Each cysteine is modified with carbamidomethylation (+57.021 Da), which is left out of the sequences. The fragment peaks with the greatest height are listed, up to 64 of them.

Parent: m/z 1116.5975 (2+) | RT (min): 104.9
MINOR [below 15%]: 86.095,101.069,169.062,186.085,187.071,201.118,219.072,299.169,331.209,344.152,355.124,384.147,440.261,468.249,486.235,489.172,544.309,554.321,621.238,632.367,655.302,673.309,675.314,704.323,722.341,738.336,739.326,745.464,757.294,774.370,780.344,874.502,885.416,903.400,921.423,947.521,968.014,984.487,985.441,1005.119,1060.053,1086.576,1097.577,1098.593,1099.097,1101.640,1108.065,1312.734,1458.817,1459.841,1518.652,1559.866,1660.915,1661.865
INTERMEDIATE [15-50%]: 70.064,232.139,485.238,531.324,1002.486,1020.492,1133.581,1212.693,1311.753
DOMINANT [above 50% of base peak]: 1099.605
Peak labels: 70.064 Imm-P, 86.095 Imm-L/I, 101.069 Imm-Q, 186.085 internal-GQ, 187.071 internal-GE, 232.139 y2, 299.169 b3, 331.209 y3, 485.238 b5, 531.324 y5, 632.367 y6, 655.302 b7-H2O, 673.309 b7, 745.464 y7, 774.370 b8, 874.502 y8, 903.400 b9-H2O, 921.423 b9, 1002.486 b10-H2O, 1020.492 b10, 1060.053 y20++, 1099.605 y10, 1108.065 parent-NH3++, 1133.581 b11, 1212.693 y11, 1311.753 y12, 1458.817 y13, 1559.866 y14, 1660.915 y15
Match: IGQGESTTFVLPQELTSLVGR
Chance of being right: 0.99
Other candidates: none found
Modified residues: none | Molecular formula: C98H162N26O33 | Theoretical neutral mass: 2231.1798 Da | Bond coverage: 15 of 20 | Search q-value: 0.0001 | Taxon: Haloferax mediterranei

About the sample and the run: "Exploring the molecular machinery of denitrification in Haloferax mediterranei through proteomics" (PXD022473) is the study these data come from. The analysed material came from Haloferax mediterranei ATCC 33500. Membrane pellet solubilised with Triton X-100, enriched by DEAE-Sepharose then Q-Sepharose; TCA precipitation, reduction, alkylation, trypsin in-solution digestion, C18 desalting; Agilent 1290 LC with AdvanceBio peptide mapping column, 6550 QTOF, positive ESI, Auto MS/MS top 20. Experimental condition: strain: R-4 (ATCC 33500); material: membrane fraction (detergent micelles); genotype: wild type; treatment: anaerobic with 50 mM nitrate (denitrifying); time: 6 days anaerobic incubation; medium: 20% salt water with 0.5% yeast extract; extract: Triton X-100 solubilised membrane proteins; method: reversed-phase peptide LC, positive ESI QTOF, Auto MS/MS. The protease used was trypsin. Fragmentation by CID.